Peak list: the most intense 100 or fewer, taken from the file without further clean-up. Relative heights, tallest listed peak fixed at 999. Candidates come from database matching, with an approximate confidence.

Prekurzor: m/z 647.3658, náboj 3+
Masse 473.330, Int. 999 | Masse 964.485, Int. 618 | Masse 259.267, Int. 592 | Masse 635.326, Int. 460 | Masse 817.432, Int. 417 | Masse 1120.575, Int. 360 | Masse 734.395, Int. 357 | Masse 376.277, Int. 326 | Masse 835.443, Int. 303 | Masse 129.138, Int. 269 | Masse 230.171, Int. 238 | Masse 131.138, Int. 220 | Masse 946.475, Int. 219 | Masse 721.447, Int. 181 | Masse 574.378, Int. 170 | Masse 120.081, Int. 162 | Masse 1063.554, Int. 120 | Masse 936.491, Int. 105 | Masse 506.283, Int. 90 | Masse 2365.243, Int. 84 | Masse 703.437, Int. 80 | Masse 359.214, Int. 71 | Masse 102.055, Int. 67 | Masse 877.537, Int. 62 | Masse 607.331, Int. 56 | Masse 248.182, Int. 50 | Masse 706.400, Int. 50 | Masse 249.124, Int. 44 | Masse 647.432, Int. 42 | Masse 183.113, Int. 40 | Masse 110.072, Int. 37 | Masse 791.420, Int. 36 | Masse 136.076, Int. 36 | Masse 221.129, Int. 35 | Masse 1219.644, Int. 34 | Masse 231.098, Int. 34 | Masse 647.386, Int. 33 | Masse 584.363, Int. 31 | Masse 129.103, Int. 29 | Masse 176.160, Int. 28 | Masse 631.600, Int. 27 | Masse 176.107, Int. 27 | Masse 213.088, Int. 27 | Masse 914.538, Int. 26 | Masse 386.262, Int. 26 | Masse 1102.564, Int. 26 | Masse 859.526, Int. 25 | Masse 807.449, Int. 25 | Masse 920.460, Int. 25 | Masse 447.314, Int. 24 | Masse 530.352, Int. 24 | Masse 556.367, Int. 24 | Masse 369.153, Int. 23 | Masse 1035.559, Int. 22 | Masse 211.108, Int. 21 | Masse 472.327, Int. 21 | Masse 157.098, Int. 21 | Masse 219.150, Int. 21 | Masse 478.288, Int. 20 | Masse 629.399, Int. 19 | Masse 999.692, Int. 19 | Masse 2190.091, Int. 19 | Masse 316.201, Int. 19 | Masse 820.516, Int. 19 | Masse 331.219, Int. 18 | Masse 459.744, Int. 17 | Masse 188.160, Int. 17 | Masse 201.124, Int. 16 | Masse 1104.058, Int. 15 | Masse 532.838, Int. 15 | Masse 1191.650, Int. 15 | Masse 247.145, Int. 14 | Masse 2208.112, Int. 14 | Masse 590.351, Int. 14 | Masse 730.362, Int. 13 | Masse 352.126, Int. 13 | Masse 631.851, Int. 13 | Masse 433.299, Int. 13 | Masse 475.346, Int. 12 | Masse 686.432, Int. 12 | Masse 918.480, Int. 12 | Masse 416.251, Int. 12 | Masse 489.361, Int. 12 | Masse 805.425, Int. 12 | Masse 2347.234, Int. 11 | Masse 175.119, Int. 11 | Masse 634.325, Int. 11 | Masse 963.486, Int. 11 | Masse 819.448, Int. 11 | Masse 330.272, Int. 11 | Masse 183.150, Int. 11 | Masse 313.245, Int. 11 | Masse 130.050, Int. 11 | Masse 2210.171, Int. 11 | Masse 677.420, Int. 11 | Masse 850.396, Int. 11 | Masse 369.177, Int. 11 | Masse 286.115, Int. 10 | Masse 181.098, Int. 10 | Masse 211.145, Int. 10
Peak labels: immonium E = 102.055 | immonium F = 120.081 | int(VG-CO) = 129.103 | reporter ion = 129.138 | reporter ion = 131.138 | int(VG) = 157.098 | int(VT-H2O) = 183.113 | int(VT) = 201.124 | int(TE-H2O) = 213.088 | int(VF-CO) = 219.150 | int(FT-CO) = 221.129 | whole tag = 230.171 | int(TE) = 231.098 | int(VF) = 247.145 | int(FT) = 249.124 | a1 = 331.219 | b1 = 359.214 | y1 = 376.277 | y2 = 473.330 | a2 = 478.288 | b2 = 506.283 | y3-H2O = 556.367 | y3 = 574.378 | a3 = 607.331 | b3 = 635.326 | y4-H2O = 703.437 | a4 = 706.400 | y4 = 721.447 | b4 = 734.395 | a5 = 807.449 | b5-H2O = 817.432 | y5 = 820.516 | b5 = 835.443 | y6-H2O = 859.526 | y6 = 877.537 | a6 = 936.491 | b6-H2O = 946.475 | b6 = 964.485 | a7 = 1035.559 | b7 = 1063.554 | b8-H2O = 1102.564 | b8 = 1120.575 | a9 = 1191.650 | b9 = 1219.644
Proposed peptide: [TMT6plex]-EFEVTEVGVFTPK[TMT6plex] (0.99)
Chemical formula: C85[13C]8H144N16[15N]2O26
Theoretical neutral mass: 1939.0708 Da
Error: +2.4 ppm
Share of listed intensity explained: 79%
Source protein: Elongation factor 4 (lepA, P37949)
Organism: Bacillus subtilis
Neutral mass: 1939.076 Da

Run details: The material is from Bacillus subtilis PY79. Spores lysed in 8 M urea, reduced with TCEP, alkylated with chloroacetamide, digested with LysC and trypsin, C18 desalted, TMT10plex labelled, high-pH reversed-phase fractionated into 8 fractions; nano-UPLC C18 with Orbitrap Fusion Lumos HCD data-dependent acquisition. Protease for the digest: trypsin.